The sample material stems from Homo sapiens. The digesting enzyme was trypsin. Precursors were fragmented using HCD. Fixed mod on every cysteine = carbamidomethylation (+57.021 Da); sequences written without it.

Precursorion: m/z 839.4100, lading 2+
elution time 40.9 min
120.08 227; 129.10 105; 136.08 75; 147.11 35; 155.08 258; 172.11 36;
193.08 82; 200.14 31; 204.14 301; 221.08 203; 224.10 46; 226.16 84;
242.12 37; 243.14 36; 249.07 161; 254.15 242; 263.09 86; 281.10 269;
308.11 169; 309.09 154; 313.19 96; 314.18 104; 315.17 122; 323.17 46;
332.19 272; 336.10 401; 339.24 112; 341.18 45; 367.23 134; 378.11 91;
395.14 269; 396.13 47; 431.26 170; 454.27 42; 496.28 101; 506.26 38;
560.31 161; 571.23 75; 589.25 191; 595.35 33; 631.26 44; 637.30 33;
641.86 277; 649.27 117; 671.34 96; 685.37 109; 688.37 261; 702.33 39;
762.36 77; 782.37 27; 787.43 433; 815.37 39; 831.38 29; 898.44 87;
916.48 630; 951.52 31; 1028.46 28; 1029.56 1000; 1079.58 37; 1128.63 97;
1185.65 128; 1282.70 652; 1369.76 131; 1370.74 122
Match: CFSPGVIEVQEVQGK isolated at M+1 (good)
Monoisotopic mass: 1675.8240 Da | Backbone bonds with an ion: 13 of 14 | Protein's organism: Homo sapiens
Marked peaks: {"147.11": "y1", "204.14": "y2", "332.19": "y3", "431.26": "y4", "560.31": "y5", "688.37": "y6", "787.43": "y7", "916.48": "y8", "1029.56": "y9", "1128.63": "y10", "1185.65": "y11", "1282.70": "y12", "641.86": "y12^2", "685.37": "y13^2", "308.11": "b2", "395.14": "b3", "129.10": "y1-H2O", "314.18": "y3-H2O", "315.17": "y3-NH3", "671.34": "y6-NH3", "155.08": "PG internal", "224.10": "SPG-H2O internal", "242.12": "SPG internal", "243.14": "IE internal", "254.15": "PGV internal", "341.18": "SPGV internal", "367.23": "PGVI internal", "496.28": "PGVIE internal", "595.35": "PGVIEV internal", "120.08": "Imm-F"}